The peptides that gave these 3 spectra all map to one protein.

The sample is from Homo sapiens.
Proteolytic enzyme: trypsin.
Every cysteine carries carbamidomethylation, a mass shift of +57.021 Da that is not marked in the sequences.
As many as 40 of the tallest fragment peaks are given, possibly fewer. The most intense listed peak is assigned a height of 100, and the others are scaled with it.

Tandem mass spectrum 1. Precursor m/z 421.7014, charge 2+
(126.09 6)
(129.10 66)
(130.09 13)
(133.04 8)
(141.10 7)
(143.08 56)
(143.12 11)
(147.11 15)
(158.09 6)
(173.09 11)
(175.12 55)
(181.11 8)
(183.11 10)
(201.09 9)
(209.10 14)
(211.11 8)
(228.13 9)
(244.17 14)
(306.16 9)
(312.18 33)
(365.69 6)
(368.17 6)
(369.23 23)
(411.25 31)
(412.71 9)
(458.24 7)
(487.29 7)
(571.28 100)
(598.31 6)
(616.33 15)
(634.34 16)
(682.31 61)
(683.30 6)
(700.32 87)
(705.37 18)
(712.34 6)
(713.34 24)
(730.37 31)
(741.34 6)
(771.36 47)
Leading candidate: AAECVHR (near certain, 99%)
Fragment matches: immonium C(cam) (133.04), b_2 (143.08), y_1-NH3 (158.09), internal-AE-CO (173.09), y_1 (175.12), internal-AE (201.09), y_2 (312.18), y_3 (411.25), y_4 (571.28), y_5-H2O (682.31), y_5-NH3 (683.30), y_5 (700.32), y_6 (771.36)

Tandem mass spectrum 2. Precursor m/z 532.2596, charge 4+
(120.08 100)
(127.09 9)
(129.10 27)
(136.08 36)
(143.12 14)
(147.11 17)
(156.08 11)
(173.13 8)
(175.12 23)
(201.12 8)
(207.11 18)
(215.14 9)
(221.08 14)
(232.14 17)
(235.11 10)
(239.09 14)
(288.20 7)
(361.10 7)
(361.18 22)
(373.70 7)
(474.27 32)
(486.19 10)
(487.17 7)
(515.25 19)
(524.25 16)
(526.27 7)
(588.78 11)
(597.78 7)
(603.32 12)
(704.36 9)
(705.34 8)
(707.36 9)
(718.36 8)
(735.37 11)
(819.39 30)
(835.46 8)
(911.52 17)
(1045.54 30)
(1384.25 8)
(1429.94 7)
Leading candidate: FSGIDEHGHLTIDTELEGR (near certain, 99%)
Fragment matches: immonium F (120.08), y_1 (175.12), a_2 (207.11), internal-LT (215.14), y_2 (232.14), b_2 (235.11), y_3 (361.18), y_4 (474.27), b_11-H2O++ (588.78), b_11++ (597.78), y_5 (603.32), y_6 (704.36), y_7 (819.39)

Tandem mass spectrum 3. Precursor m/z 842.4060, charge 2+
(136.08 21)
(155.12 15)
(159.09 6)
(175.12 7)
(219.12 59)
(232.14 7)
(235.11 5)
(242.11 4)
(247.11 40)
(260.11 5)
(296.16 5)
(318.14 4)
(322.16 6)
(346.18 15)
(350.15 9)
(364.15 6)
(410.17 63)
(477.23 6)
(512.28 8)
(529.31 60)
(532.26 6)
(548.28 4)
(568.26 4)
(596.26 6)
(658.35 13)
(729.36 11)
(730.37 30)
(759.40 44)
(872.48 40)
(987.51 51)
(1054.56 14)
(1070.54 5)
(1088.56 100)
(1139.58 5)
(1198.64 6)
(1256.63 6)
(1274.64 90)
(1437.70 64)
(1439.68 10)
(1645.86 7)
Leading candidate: M(ox)VYWTDITEPSIGR (near certain, 99%)
Fragment matches: immonium Y (136.08), immonium W (159.09), y_1 (175.12), a_2 (219.12), y_2 (232.14), b_2 (247.11), internal-YW-CO (322.16), b_3-CH4SO (346.18), internal-YW (350.15), b_3 (410.17), y_5-NH3 (512.28), y_5 (529.31), b_4-CH4SO (532.26), b_4 (596.26), y_6 (658.35), y_7 (759.40), y_8 (872.48), y_9 (987.51), y_10-H2O (1070.54), y_10 (1088.56), y_11-H2O (1256.63), y_11 (1274.64), y_12 (1437.70)

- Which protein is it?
  Nidogen-1 (NID1, P14543).

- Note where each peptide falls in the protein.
  AAECVHR (134-140), FSGIDEHGHLTIDTELEGR (537-555), MVYWTDITEPSIGR (991-1004).

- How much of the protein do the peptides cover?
  That is 40 of 1247 residues, so 3%.